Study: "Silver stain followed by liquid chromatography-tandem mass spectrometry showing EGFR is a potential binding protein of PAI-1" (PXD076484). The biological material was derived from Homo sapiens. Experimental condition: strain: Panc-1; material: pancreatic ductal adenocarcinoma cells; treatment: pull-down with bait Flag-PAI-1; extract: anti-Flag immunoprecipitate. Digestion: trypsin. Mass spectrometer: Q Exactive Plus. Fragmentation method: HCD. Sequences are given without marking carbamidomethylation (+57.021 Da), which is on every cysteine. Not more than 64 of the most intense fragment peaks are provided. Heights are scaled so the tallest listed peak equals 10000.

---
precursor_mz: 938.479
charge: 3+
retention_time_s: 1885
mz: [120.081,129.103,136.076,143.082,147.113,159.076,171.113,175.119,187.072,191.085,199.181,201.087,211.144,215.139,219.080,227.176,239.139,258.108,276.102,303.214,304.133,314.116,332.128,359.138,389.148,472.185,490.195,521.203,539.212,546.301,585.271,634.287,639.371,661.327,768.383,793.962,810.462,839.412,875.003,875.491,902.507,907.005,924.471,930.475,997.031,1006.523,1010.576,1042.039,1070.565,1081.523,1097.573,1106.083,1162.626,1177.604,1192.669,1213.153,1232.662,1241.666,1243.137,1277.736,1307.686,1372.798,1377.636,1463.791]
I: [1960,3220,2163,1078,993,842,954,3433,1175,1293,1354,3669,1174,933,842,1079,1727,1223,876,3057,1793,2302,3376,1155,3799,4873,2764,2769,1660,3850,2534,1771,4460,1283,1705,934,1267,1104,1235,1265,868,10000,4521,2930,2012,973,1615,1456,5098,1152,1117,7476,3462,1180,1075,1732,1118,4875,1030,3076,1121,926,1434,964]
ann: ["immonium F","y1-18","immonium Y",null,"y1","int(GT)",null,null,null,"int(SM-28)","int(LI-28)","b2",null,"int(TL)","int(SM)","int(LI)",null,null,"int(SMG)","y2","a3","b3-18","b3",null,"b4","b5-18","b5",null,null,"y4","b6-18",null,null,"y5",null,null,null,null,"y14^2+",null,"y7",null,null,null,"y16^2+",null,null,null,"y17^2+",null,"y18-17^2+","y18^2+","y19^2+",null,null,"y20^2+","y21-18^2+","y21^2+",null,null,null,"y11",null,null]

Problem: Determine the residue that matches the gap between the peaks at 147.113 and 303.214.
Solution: Observed 156.101, residue mass 156.101, matched to arginine (R).

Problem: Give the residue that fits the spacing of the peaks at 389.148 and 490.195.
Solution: The spacing comes out at 101.047. That corresponds to threonine (T), residue mass 101.048.

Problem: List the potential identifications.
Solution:
  (ac)-ASMGTLAFDEYGRPFLIIKDQDRK (prob. 99%)

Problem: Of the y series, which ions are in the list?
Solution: y1, y2, y4, y5, y7, y11, y14, y16, y17, y18, y19, y20 and y21.

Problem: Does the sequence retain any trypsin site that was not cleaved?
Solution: Yes, 2: after K19 and R23.